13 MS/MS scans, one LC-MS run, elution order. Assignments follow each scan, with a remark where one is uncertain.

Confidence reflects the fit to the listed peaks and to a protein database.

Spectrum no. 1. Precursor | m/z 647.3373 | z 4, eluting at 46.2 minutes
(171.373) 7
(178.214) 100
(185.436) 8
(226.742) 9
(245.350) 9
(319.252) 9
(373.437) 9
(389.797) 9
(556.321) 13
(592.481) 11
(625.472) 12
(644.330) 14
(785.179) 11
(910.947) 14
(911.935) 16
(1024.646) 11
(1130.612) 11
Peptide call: RSPSKPLPEVTDEYK[+114.0429]NDVKNR 35%; RSPSKPLPEVTDEYKNDVK[+114.0429]NR 25%
Same sequence; the site is what is uncertain.
Peak labels (best match):
| m/z | ion |
|---|---|
| 910.95 | y14^2+ |
| 556.32 | b5 |

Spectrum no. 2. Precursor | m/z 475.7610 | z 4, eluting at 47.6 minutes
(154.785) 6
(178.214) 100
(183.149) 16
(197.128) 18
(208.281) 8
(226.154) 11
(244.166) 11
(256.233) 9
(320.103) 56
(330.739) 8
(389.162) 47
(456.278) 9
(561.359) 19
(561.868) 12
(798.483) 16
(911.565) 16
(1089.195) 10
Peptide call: ELTSTC[+57.0215]SPIISK[+114.0429]PKPK 55%; ELTSTC[+57.0215]SPIISKPK[+114.0429]PK 35%
Same sequence; the site is what is uncertain.
Peak labels (best match):
| m/z | ion |
|---|---|
| 244.17 | y2 |
| 798.48 | y6 |
| 911.57 | y7 |
| 561.36 | y9^2+ |
| 226.15 | y2-H2O |

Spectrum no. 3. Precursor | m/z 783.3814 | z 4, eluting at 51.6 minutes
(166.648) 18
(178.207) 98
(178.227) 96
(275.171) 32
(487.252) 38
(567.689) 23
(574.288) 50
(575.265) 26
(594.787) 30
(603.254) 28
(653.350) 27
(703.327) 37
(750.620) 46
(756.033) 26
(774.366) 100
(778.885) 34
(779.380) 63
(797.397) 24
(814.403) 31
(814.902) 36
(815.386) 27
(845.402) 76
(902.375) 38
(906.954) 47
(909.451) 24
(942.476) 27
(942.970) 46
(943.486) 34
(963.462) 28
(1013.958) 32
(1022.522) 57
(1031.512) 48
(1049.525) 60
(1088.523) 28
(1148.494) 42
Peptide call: ESKEEETSIDVAGKPNEVTK[+114.0429]AAESPDQK 85%
Chemical formula: C129H212N36O54 | Bond coverage: 13 of 27
Peak labels:
| m/z | ion |
|---|---|
| 275.17 | y2 |
| 487.25 | y4 |
| 574.29 | y5 |
| 703.33 | y6 |
| 774.37 | y7 |
| 845.40 | y8 |
| 594.79 | y10^2+ |
| 814.40 | y14^2+ |
| 906.95 | y16^2+ |
| 942.48 | y17^2+ |
| 1049.53 | y19^2+ |
| 603.25 | b5 |
| 1148.49 | b10 |
| 902.38 | b8-H2O |
| 963.46 | b18-NH3^2+ |
| 575.27 | a5 |
| 778.89 | prec-H2O^4+ |
| 814.90 | y14^2+ isotope |
| 942.97 | y17^2+ isotope |

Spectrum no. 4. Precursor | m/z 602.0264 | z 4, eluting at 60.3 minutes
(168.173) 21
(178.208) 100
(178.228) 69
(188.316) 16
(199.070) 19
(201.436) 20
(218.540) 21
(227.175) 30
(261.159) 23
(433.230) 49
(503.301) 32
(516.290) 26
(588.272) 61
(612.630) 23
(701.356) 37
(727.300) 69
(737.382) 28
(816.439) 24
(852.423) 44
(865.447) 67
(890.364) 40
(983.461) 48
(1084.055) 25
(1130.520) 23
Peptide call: SGHTQTDYINASFMDGYK[+114.0429]QK 85%
Chemical formula: C103H153N29O36S | Bond coverage: 5 of 19
Peak labels:
| m/z | ion |
|---|---|
| 852.42 | y6 |
| 983.46 | y7 |
| 1130.52 | y8 |
| 727.30 | b7 |
| 890.36 | b8 |

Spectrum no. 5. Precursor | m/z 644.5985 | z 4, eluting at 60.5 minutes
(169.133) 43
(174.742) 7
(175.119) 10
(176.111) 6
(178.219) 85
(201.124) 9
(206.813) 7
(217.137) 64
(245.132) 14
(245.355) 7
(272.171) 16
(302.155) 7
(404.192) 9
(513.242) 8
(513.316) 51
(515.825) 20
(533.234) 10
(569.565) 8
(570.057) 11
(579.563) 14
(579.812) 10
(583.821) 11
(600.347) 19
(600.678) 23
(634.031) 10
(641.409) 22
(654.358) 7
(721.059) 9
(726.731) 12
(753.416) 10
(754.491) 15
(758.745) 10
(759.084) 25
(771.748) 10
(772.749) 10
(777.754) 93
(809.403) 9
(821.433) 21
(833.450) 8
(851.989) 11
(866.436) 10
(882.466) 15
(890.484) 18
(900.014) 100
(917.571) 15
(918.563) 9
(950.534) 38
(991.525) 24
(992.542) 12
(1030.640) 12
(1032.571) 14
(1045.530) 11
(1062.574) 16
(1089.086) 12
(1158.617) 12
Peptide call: IMGPNYTPGK[+114.0429]KEDLYLKPIQR 50%; IMGPNYTPGKK[+114.0429]EDLYLKPIQR 45%
Same sequence; the site is what is uncertain.
Peak labels (best match):
| m/z | ion |
|---|---|
| 175.12 | y1 |
| 513.32 | y4 |
| 641.41 | y5 |
| 754.49 | y6 |
| 1030.64 | y8 |
| 515.83 | y8^2+ |
| 900.01 | y14^2+ |
| 600.35 | y14^3+ |
| 950.53 | y15^2+ |
| 634.03 | y15^3+ |
| 1089.09 | y17^2+ |
| 758.75 | y18^3+ |
| 777.75 | y19^3+ |
| 821.43 | y20^3+ |
| 245.13 | b2 |
| 302.16 | b3 |
| 513.24 | b5 |
| 217.14 | a2 |
| 654.36 | internal PGK[+114.0429]KE |
| 600.68 | y14^3+ isotope |
| 759.08 | y18^3+ isotope |

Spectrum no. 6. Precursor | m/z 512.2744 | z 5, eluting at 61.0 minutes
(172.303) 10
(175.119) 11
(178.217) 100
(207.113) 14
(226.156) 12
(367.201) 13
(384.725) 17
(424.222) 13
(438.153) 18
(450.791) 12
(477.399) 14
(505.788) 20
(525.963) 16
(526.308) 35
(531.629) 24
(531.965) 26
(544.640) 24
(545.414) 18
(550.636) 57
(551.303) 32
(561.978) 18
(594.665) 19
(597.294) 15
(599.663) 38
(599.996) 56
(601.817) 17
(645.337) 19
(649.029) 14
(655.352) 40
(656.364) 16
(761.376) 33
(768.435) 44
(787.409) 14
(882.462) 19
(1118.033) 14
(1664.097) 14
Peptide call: LKEENFFGPKEEVK[+114.0429]LETHIR 80%; LKEENFFGPK[+114.0429]EEVKLETHIR 5%
Same sequence; the site is what is uncertain.
Peak labels (best match):
| m/z | ion |
|---|---|
| 175.12 | y1 |
| 526.31 | y4 |
| 655.35 | y5 |
| 768.44 | y6 |
| 384.73 | y6^2+ |
| 505.79 | y7^2+ |
| 531.63 | y12^3+ |
| 550.64 | y13^3+ |
| 599.66 | y14^3+ |
| 761.38 | b6 |
| 531.97 | y12^3+ isotope |
| 600.00 | y14^3+ isotope |

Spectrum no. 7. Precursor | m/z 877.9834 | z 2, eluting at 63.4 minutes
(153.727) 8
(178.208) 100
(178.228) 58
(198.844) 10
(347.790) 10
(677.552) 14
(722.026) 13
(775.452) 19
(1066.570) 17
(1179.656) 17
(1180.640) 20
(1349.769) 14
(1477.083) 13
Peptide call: K[+114.0429]YAVLYQPLFDKR 90%
Chemical formula: C83H127N21O21 | Bond coverage: 4 of 12
Peak labels:
| m/z | ion |
|---|---|
| 775.45 | y6 |
| 1066.57 | y8 |
| 1179.66 | y9 |
| 1349.77 | y11 |

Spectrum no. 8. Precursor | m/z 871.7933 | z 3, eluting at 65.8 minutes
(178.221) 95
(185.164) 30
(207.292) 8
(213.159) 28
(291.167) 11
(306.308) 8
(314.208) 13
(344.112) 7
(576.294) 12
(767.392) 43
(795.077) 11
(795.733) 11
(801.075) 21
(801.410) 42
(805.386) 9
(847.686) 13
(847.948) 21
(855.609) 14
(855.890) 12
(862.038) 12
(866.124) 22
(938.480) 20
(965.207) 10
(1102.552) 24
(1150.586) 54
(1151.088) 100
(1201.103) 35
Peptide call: VLTPTQVK[+114.0429]NRPTSISWDGLDSGK 60%
Peak labels:
| m/z | ion |
|---|---|
| 291.17 | y3 |
| 576.29 | y6 |
| 1150.59 | y20^2+ |
| 767.39 | y20^3+ |
| 1201.10 | y21^2+ |
| 801.08 | y21^3+ |
| 213.16 | b2 |
| 314.21 | b3 |
| 185.16 | a2 |
| 866.12 | prec-NH3^3+ |
| 801.41 | y21^3+ isotope |
| 1151.09 | y20^2+ isotope |

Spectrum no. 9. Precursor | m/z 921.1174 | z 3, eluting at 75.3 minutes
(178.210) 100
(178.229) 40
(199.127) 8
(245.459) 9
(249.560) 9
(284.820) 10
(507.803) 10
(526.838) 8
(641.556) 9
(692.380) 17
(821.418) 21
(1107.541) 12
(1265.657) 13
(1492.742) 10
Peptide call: EAFSLFDKDGDGTITTK[+114.0429]ELGTVM[+15.9949]R 60%
Peak labels:
| m/z | ion |
|---|---|
| 692.38 | y6 |
| 821.42 | y7 |
| 1265.66 | y10 |
| 1107.54 | y19^2+ |

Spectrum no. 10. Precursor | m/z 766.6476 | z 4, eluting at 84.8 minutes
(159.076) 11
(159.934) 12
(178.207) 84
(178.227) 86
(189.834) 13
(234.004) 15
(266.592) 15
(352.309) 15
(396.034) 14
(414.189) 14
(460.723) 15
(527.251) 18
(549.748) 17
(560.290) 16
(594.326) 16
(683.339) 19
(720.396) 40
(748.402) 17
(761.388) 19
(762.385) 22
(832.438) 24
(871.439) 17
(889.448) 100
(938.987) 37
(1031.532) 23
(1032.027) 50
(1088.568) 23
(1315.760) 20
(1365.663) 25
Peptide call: KYAPTEAQLNAVDALIDSMSLAK[+114.0429]KDEK 30%; KYAPTEAQLNAVDALIDSMSLAKK[+114.0429]DEK 25%
Same sequence; the site is what is uncertain.
Peak labels (best match):
| m/z | ion |
|---|---|
| 832.44 | y6 |
| 1365.66 | y11 |
| 683.34 | y11^2+ |
| 938.99 | y16^2+ |
| 1031.53 | y18^2+ |
| 761.39 | b7 |
| 889.45 | b8 |
| 871.44 | b8-H2O |
| 762.39 | prec-NH3^4+ |
| 527.25 | internal PTEAQ |
| 1032.03 | y18^2+ isotope |

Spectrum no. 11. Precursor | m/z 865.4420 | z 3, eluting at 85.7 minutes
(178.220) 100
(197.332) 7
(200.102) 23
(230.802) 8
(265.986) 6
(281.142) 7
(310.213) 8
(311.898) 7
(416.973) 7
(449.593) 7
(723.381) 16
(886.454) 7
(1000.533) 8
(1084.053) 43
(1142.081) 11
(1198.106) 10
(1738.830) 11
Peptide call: AQLDPAFIK[+114.0429]TYEDIKENLESR 30%; AQLDPAFIKTYEDIK[+114.0429]ENLESR 25%
Same sequence; the site is what is uncertain.
Peak labels (best match):
| m/z | ion |
|---|---|
| 1738.83 | y13 |
| 1084.05 | y17^2+ |
| 1198.11 | y19^2+ |
| 200.10 | b2 |

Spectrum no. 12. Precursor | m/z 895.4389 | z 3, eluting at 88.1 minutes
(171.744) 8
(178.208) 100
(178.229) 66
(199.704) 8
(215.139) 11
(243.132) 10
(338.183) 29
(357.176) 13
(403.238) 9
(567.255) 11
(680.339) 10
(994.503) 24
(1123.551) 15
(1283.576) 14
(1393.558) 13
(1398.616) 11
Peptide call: LENLK[+114.0429]SLDLFNC[+57.0215]EVTNLNDYR 90%
Chemical formula: C115H182N32O40S | Bond coverage: 8 of 20
Peak labels:
| m/z | ion |
|---|---|
| 338.18 | y2 |
| 567.26 | y4 |
| 680.34 | y5 |
| 994.50 | y8 |
| 1123.55 | y9 |
| 1283.58 | y10 |
| 243.13 | b2 |
| 357.18 | b3 |
| 215.14 | a2 |

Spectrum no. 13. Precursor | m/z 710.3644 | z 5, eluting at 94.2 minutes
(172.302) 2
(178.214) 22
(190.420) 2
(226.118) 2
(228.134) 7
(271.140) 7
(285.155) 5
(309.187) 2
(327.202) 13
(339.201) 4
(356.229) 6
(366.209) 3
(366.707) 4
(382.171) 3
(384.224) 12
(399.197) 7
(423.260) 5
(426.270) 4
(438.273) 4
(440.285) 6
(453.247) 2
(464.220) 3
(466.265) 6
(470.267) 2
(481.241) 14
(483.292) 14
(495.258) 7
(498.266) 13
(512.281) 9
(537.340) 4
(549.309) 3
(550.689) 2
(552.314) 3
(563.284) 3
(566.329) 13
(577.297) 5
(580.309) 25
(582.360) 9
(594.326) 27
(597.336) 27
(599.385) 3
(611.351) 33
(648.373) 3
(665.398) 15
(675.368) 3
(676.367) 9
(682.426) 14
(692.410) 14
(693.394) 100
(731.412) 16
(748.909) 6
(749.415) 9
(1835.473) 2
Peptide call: GNVQVVIPFLTESYSSSQDPPEK[+114.0429]SIPIC[+57.0215]TLK 60%
Peak labels:
| m/z | ion |
|---|---|
| 731.41 | y6 |
| 366.21 | y6^2+ |
| 466.27 | y8^2+ |
| 748.91 | y12^2+ |
| 271.14 | b3 |
| 399.20 | b4 |
| 498.27 | b5 |
| 597.34 | b6 |
| 382.17 | b4-NH3 |
| 481.24 | b5-NH3 |
| 580.31 | b6-NH3 |
| 692.41 | b7-H2O |
| 693.39 | b7-NH3 |
| 228.13 | internal VQ |
| 327.20 | internal VQV |
| 426.27 | internal VQVV |
| 440.29 | internal QVVI |
| 749.42 | y12^2+ isotope |

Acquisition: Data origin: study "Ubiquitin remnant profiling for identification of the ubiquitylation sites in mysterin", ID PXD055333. The sample under study is from Homo sapiens. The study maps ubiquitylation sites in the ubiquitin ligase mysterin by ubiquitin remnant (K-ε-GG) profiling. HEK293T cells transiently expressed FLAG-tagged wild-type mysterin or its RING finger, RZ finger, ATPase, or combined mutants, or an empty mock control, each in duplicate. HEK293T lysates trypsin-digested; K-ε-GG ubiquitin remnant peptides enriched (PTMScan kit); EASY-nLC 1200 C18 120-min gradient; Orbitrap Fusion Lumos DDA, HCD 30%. The sample: strain: HEK293T; material: cells; genotype: mysterin RING finger and ATPase mutant (H4014N/K2426A/K2775A) overexpression; extract: K-ε-GG ubiquitin remnant peptide enrichment. The peptides result from digestion with trypsin. Acquired on Orbitrap Fusion Lumos with HCD.